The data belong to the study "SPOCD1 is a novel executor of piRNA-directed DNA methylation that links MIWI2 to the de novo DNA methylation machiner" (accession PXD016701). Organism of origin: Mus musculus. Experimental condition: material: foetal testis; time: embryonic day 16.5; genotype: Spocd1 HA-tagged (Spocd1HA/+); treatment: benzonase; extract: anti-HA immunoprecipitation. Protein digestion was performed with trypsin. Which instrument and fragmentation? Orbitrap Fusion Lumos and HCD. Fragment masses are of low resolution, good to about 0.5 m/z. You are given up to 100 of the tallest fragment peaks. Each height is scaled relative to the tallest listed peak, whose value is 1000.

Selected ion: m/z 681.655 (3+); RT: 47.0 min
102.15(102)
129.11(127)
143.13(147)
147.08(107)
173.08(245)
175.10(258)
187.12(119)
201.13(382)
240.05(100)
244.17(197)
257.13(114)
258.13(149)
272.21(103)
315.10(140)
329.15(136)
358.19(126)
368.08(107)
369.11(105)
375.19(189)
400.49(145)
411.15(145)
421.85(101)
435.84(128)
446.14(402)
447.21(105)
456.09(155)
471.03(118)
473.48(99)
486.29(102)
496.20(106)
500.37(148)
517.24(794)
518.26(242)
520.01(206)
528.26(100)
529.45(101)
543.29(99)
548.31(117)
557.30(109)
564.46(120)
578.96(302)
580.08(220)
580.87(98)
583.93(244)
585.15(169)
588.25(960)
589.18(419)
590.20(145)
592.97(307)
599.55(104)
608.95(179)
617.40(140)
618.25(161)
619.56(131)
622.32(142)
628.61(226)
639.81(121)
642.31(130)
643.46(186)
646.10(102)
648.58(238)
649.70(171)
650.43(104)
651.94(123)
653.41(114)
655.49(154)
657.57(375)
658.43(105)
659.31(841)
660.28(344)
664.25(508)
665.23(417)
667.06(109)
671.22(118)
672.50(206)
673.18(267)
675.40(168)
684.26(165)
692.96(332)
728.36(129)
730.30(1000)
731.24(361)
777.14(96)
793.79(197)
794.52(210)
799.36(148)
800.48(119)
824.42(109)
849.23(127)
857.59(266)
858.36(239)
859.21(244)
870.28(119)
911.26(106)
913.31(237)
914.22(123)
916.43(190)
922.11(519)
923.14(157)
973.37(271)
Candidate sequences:
1. AEQQQREEAGGEAAAAAAER (99%)
Calculated monoisotopic mass: 2041.9413 Da | Share of listed intensity explained: 47% | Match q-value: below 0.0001 | Protein: AT-rich interactive domain-containing protein 1A (Arid1a, A2BH40) | Location: 26-45
Identified fragments:
y8 730.30
y6 588.25
y7 659.31
y5 517.24
y18^2+ 922.11
y6 isotope 589.18
y4 446.14
b2 201.13
b12^2+ 657.57
y8 isotope 731.24
y7 isotope 660.28
b13^2+ 692.96
b11^2+ 592.97
y11 973.37
y1 175.10
a2 173.08
y5 isotope 518.26
y16^2+ 793.79
y10 916.43
y3 375.19
b8^2+ 500.37
b16^2+ 799.36
b3 329.15
y7-NH3 642.31
b14^2+ 728.36
b7^2+ 435.84
y14^2+ 651.94
b10^2+ 564.46
b7 or b18^2+ 870.28
y4 isotope 447.21